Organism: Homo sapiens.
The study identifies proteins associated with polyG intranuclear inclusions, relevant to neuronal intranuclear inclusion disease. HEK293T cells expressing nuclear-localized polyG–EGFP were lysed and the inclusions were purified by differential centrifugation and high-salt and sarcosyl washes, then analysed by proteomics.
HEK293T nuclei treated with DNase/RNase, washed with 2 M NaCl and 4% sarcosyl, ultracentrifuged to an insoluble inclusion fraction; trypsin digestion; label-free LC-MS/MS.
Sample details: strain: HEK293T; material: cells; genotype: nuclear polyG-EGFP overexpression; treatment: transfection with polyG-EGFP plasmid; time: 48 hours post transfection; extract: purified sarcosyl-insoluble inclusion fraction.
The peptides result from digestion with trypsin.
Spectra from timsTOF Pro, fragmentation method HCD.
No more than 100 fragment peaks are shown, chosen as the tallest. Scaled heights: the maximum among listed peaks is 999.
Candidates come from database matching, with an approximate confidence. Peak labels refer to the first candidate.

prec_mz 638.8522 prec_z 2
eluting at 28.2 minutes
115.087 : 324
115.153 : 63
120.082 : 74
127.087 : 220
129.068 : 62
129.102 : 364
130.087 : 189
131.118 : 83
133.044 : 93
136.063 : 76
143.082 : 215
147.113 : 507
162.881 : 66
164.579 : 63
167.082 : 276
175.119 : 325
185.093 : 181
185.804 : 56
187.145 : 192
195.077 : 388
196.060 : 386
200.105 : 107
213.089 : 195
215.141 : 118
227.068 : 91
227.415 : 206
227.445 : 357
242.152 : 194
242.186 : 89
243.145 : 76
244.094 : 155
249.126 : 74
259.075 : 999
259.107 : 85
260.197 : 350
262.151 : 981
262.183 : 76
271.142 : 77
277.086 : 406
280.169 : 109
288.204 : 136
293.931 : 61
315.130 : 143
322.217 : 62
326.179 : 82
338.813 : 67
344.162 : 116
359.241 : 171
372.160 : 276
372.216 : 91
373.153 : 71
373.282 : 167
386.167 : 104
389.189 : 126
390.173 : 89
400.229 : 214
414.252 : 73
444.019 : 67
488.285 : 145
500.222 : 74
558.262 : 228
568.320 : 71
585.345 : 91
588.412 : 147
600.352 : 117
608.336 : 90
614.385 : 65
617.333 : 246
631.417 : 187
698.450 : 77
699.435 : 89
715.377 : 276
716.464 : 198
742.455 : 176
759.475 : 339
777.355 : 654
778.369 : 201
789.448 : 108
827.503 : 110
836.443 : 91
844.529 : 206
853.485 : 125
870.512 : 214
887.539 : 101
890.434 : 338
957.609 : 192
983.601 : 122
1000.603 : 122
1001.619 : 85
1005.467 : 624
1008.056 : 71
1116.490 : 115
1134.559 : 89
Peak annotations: 147.113 -> y1 +K | 260.197 -> y2 +L | 373.282 -> y3 +I | 631.417 -> y5 +SK(carb) | 759.475 -> y6 +Q | 887.539 -> y7 +Q | 1000.603 -> y8 +L | 277.086 -> b2 +EM(ox) | 390.173 -> b3 +L | 129.102 -> y1-H2O | 130.087 -> y1-NH3 | 242.186 -> y2-H2O | 614.385 -> y5-NH3 | 742.455 -> y6-NH3 | 870.512 -> y7-NH3 | 983.601 -> y8-NH3 | 213.089 -> b2-CH4SO | 259.075 -> b2-H2O | 372.160 -> b3-H2O | 500.222 -> b4-H2O | 389.189 -> int M(ox)LQ
Top hit: EM(ox)LQQSK(carb)ILK
Confidence: 0.90
Modifications: oxidation on M2 and carbamylation on K7 | Explained intensity: 30% | Bonds covered: 7 of 9 | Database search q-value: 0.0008 | Precursor neutral mass: 1275.690 Da